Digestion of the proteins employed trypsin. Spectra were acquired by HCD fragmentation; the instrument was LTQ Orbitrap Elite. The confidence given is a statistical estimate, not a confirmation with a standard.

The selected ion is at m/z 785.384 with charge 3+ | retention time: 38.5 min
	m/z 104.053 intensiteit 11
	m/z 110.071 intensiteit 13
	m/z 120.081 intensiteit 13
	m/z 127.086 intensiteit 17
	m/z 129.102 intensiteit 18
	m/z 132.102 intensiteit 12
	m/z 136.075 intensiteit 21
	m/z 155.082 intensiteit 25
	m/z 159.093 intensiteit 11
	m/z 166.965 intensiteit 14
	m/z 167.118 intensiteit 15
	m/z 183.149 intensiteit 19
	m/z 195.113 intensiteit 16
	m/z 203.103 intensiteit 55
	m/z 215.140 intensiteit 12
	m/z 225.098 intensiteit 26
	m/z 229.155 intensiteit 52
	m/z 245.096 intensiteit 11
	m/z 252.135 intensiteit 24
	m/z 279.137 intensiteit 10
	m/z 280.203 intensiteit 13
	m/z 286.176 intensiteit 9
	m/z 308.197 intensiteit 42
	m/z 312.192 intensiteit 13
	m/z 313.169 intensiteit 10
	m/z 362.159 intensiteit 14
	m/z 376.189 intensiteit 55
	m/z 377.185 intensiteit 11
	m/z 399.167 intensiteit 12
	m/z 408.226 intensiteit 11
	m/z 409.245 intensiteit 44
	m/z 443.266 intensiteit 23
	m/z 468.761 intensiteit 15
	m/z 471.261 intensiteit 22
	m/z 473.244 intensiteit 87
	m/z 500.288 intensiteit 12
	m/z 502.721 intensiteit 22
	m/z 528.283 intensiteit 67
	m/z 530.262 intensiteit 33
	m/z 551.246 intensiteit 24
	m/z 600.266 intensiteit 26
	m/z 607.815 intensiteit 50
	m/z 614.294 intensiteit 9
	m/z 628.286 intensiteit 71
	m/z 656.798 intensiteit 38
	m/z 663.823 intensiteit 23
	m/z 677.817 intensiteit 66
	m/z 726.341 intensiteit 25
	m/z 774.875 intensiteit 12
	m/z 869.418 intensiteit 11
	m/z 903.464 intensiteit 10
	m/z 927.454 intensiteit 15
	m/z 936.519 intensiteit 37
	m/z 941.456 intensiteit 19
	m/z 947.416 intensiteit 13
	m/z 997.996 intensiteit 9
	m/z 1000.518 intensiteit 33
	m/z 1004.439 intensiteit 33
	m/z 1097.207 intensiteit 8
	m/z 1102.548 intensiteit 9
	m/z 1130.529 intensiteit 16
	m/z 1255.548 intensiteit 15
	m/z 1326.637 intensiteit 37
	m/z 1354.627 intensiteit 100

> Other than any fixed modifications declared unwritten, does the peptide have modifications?
Yes. On the peptide: oxidation on M21.

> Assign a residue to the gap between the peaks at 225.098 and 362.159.
That is a gap of 137.061, so it matches histidine (H) (residue mass 137.059).

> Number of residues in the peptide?
Residues: 22.

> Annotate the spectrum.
{"132.10": "y1 +L", "279.14": "y2 +M[+15.9949]", "376.19": "y3 +P", "473.24": "y4 +P", "530.26": "y5 +G", "903.46": "y8 +PLY", "1000.52": "y9 +P", "225.10": "b2 +SH", "362.16": "b3 +H", "600.27": "b5 +TH", "947.42": "b8 +PSY", "1004.44": "b9 +G", "502.72": "b9 2+", "551.25": "b10 2+ +P", "1255.55": "b12 +PG", "628.29": "b12 2+", "1354.63": "b13 +V", "677.82": "b13 2+", "726.34": "b14 2+ +P", "774.88": "b15 2+ +P", "941.46": "b18 2+ +LYG", "215.14": "y2-CH4SO", "312.19": "y3-CH4SO", "409.25": "y4-CH4SO", "936.52": "y9-CH4SO", "1326.64": "a13", "127.09": "int(GP-CO)", "155.08": "int(GP)", "167.12": "int(PP-CO)", "195.11": "int(PP)", "245.10": "int(PM[+15.9949])", "252.14": "int(GPP)", "308.20": "int(PPL)", "399.17": "int(GPPM[+15.9949])", "471.26": "int(PPLY)", "528.28": "int(PPLYG)", "104.05": "immonium M", "110.07": "immonium H", "136.08": "immonium Y"}

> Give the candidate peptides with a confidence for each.
SHHTHPSYGPPGVPPLYGPPM[+15.9949]L [99%]

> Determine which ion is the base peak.
What appears at m/z 1354.627 is b13, namely the first 13 residues (SHHTHPSYGPPGV), charge 1+.

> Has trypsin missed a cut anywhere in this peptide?
None.